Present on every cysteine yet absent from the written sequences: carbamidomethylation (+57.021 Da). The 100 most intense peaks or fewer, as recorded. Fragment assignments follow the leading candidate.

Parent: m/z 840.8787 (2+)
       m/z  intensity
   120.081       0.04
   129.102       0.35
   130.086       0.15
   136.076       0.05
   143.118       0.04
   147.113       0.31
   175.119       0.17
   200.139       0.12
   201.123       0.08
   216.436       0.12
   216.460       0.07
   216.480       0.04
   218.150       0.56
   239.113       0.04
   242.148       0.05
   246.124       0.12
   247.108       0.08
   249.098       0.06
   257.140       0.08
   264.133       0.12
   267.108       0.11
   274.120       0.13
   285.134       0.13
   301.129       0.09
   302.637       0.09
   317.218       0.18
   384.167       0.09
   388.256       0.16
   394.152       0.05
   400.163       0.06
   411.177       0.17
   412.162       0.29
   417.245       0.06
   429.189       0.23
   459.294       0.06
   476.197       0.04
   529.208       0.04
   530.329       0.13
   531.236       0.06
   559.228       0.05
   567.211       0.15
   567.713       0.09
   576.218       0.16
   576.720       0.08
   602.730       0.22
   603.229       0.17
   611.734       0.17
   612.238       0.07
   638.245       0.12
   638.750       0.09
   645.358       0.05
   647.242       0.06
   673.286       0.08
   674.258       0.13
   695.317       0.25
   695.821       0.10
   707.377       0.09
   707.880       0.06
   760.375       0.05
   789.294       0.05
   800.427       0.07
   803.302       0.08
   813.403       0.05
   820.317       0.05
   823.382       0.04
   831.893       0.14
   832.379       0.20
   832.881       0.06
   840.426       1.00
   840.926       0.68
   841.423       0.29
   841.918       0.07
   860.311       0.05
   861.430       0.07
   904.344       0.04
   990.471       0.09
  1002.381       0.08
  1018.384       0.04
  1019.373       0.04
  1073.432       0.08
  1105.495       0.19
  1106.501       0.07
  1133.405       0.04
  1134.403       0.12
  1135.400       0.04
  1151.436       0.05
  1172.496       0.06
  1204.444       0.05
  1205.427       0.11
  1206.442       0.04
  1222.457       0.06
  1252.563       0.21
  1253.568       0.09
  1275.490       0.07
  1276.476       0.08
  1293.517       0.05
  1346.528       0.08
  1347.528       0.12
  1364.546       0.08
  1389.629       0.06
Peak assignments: y2 = 218.150; y1-H2O = 129.102; y1 = 147.113; b3-NH3 = 412.162; y13^2 = 695.317; b3 = 429.189; b10-H2O^2 = 602.730; y12 = 1252.563; y11 = 1105.495; y3 = 317.218; b3-H2O = 411.177; b10^2 = 611.734; b10-H2O^2 M+1 = 603.229; y4 = 388.256; b9^2 = 576.218; y1-NH3 = 130.086; b9-H2O^2 = 567.211; b5-NH3 = 674.258; b2-H2O = 274.120; internal-HF = 285.134; y6 = 530.329; y2-H2O = 200.139; b9-NH3 = 1134.403; a2 = 264.133; b11-H2O^2 = 638.245; b12-NH3 = 1347.528; b10-NH3 = 1205.427; y13^2 M+1 = 695.821; b9-H2O^2 M+1 = 567.713; y10 = 990.471; b11-H2O^2 M+1 = 638.750; y12 M+1 = 1253.568; internal-YH = 301.129; b12-H2O = 1346.528; b11-NH3 = 1276.476; internal-HF-CO = 257.140; b9^2 M+1 = 576.720; y2-NH3 = 201.123; b12 = 1364.546; b6-NH3 = 803.302; y11 M+1 = 1106.501; b10^2 M+1 = 612.238; y9 = 861.430; b11-H2O = 1275.490; b10 = 1222.457; y13 = 1389.629; internal-HFD = 400.163; y5 = 459.294; b10-H2O = 1204.444; imm Y = 136.076; b6 = 820.317; b4-NH3 = 559.228; b9 = 1151.436; y7 = 645.358; internal-AAV = 242.148; b11 = 1293.517; y8 = 760.375; imm F = 120.081; b9-H2O = 1133.405; b8-NH3 = 1019.373; b9-NH3 M+1 = 1135.400; b8-H2O = 1018.384; b7-NH3 = 904.344
Proposed peptide: QYHFDETDDAAAVAK, 99%
Calculated mass: 1679.7427 Da
Precursor error: +0.1 ppm
Explained intensity: 62%
Bonds covered: 13 of 14
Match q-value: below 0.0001
Source protein: Gamma-soluble NSF attachment protein (EmuJ_000924400, A0A068Y9T7)
Neutral mass: 1679.743 Da

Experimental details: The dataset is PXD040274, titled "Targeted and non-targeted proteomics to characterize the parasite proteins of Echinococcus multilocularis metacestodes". The sample is from Echinococcus multilocularis. The study characterises the proteome of in vitro grown Echinococcus multilocularis metacestodes, comparing vesicle tissue, vesicle fluid and conditioned culture medium, plus vesicle fluid from infected mice, and uses targeted proteomics to follow uptake of HA-tagged antigen B subunits. Sample details: material: metacestode vesicle tissue; method: nanoLC C18, Q Exactive, data-dependent label-free. Digestion enzyme: trypsin. Fragmentation was done with HCD.